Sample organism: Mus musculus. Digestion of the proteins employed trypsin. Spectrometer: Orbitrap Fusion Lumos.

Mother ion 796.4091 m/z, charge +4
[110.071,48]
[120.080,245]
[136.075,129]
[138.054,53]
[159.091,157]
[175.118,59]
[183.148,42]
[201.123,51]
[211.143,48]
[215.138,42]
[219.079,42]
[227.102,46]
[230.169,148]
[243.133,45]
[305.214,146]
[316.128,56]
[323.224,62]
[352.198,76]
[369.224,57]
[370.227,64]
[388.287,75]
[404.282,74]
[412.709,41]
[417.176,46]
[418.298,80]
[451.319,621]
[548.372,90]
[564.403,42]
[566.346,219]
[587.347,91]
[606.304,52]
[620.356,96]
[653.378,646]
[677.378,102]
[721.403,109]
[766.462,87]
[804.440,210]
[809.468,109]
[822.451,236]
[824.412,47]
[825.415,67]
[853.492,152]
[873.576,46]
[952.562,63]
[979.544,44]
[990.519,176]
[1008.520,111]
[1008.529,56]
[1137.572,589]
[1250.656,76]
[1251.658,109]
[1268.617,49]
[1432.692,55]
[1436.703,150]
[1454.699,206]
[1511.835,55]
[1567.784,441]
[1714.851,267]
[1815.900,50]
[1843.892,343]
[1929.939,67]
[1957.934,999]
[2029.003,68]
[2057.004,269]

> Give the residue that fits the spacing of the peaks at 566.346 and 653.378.
Peak-to-peak difference 87.032; matches serine (S), residue mass 87.032.

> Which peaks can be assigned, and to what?
y1 451.319, y2 566.346, y3 653.378, y5 809.468, b3 606.304, b8 1268.617, b9 1454.699, b10 1567.784, b11 1714.851, b12 1843.892, b13 1957.934, b14 2057.004, a12 1815.900, a13 1929.939, a14 2029.003, internal-AM(ox) 219.079, Imm-F 120.080, Imm-W 159.091, intact tag 305.214

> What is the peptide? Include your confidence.
(tmtpro)-EGDDRPFFWLFENVVAM(ox)GVSDK(tmtpro) - 99%
Probably mixed in: (tmtpro)-DSITTWEILAVSLSDK(tmtpro) (3+), giving b3 620.356, b4 721.403, y4 766.462, b5 822.451, y5 853.492, y6 952.562, b6 1008.529, b7 1137.572, b8 1250.656